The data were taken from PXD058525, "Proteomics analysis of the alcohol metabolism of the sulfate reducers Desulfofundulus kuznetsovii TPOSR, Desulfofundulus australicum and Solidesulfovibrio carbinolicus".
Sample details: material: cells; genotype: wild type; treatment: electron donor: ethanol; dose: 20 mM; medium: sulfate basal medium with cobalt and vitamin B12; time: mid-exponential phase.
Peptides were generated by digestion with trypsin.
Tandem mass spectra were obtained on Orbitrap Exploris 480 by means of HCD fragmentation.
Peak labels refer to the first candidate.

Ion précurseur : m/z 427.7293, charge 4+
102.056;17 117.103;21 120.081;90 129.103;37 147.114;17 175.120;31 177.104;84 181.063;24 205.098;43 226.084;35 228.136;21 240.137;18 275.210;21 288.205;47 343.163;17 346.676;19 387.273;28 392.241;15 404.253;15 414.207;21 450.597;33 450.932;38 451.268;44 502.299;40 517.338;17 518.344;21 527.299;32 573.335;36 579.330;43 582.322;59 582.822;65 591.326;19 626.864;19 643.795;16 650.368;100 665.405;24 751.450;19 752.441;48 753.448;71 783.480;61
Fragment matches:
175.120	y1 +R
288.205	y2 +I
387.273	y3 +V
502.299	y4 +D
573.335	y5 +A
783.480	y7 +PL
392.241	y7++
626.864	y11++
450.597	y12+++ +P
226.084	b2-H2O
102.056	a1
120.081	imm. F
450.932	y12+++ iso1
451.268	y12+++ iso2
Proposed peptide: ENDPFGHKPLADVIR
Probability correct: 0.99
Other possibilities: none in contention
Elemental formula: C76H118N22O23 | Precursor error: +8.2 ppm | Intensity explained: 37% | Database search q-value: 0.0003 | From protein: Radical SAM protein (C3Y92_18835, A0A4P6HPF7) | Residues the ladder does not order: E1-D3, F5-K8, P9-L10